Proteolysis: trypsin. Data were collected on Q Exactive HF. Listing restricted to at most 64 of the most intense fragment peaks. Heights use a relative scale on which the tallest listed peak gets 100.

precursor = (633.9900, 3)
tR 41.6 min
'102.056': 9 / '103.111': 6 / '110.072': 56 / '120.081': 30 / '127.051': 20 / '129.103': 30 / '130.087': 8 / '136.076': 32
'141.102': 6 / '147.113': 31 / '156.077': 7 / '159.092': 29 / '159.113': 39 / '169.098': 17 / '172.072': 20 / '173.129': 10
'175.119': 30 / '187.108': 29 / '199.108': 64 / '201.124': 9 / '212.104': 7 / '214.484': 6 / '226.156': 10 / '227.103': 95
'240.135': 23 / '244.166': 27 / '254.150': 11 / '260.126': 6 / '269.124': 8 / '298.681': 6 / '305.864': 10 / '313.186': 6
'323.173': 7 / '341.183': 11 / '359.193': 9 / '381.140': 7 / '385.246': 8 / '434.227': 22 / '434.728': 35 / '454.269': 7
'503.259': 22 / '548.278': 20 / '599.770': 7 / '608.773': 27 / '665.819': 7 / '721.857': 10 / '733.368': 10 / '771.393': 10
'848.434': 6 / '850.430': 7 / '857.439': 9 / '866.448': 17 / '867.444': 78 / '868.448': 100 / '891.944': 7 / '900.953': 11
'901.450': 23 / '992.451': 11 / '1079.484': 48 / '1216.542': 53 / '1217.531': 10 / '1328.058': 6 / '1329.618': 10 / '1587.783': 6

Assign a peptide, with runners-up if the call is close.
VSATVILHSGSDMVQAER
Probability: 99%

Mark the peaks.
H immonium at 110.072; y11 at 1216.542; y10 at 1079.484; a2 at 159.113; y1 at 175.119; b2 at 187.108; y11^2 at 608.773; y17^2 iso1 at 901.450; b3-H2O at 240.135; y4 at 503.259; y15^3 at 548.278; b2-H2O at 169.098; y17^2 at 900.953; y9 at 992.451; b4-H2O at 341.183; y6 at 733.368; y12 at 1329.618; y14^2 at 771.393; y13^2 at 721.857; E immonium at 102.056; b4 at 359.193; y16^2 at 857.439; ATVI internal at 385.246; y17-H2O^2 at 891.944; y11-H2O^2 at 599.770; y16-H2O^2 at 848.434; SAT internal at 260.126